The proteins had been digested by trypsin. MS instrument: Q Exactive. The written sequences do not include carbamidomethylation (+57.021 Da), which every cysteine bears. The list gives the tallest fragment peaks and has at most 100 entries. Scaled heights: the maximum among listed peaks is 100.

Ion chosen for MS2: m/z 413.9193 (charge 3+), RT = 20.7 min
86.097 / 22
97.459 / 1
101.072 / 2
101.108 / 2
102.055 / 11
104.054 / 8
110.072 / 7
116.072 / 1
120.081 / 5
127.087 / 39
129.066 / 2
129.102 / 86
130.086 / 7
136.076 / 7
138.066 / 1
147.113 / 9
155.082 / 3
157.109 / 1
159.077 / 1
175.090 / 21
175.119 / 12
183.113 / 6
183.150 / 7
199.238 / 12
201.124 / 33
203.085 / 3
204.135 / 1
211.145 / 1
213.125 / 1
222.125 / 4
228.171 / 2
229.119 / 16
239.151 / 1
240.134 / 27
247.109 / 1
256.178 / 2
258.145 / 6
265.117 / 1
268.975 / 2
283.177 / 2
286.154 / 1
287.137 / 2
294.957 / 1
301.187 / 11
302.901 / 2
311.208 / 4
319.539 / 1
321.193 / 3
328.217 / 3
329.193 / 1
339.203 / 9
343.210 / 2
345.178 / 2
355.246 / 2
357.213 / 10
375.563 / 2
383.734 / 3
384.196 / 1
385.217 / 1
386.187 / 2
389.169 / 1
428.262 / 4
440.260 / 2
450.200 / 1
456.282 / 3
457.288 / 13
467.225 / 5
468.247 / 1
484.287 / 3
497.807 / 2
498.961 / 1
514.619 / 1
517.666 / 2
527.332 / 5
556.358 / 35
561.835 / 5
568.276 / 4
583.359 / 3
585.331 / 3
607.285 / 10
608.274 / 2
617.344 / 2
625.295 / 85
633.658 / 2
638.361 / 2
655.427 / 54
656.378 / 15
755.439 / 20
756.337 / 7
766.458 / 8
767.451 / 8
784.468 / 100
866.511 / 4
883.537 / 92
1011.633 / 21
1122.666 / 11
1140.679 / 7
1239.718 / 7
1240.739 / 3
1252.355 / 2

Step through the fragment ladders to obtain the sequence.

The precursor ion at m/z 413.9193 carries charge 3+, so its neutral mass is 1238.736 Da.

Take water plus a proton (19.018) as the start and read the y series from the C-terminus:
y1 147.113: +128.095 = K
y2 204.135: +57.022 = G
y3 301.187: +97.052 = P
y4 457.288: +156.101 = R
y5 556.358: +99.070 = V
y6 655.427: +99.069 = V
y7 784.468: +129.041 = E
y8 883.537: +99.069 = V
y9 1011.633: +128.096 = K
y10 1140.679: +129.046 = E
Gap between the last y ion and the whole peptide (MH+): 99.06 = V

From a start of one proton (1.007), the b ions read from the N-terminal end:
b2 229.119: +228.112 = a gap consistent with D + L/I, or E + V, or M + P
b3 357.213: +128.094 = K
b4 456.282: +99.069 = V
b5 585.331: +129.049 = E

Match = VEKVEVVRPGK, mass (calc.) = 1238.735 Da.

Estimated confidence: confident, 99%
Marked peaks:
y1: 147.113
y2: 204.135
y3: 301.187
y4: 457.288
y5: 556.358
y6: 655.427
y6++: 328.217
y7: 784.468
y8: 883.537
y9: 1011.633
y10: 1140.679
b2: 229.119
b3: 357.213
b4: 456.282
b5: 585.331
y1-H2O: 129.102
y1-NH3: 130.086
y3-H2O: 283.177
y4-NH3: 440.260
y7-H2O: 766.458
y7-H2O++: 383.734
y8-NH3: 866.511
y9-NH3++: 497.807
y10-H2O: 1122.666
y10-H2O++: 561.835
b3-H2O: 339.203
a2: 201.124
internal-PG-CO: 127.087
internal-PG: 155.082
internal-KV: 228.171
internal-EK-H2O: 240.134
internal-VR: 256.178
internal-EK: 258.145
internal-VVR: 355.246
internal-EVVR: 484.287
imm. K: 101.108
imm. E: 102.055
Probable co-eluting peptide: AMGTYER, 2+, precursor 414.19. Ions: y1 175.119, b2 203.085, y3 467.225, y4 568.276, y5 625.295, y6 756.337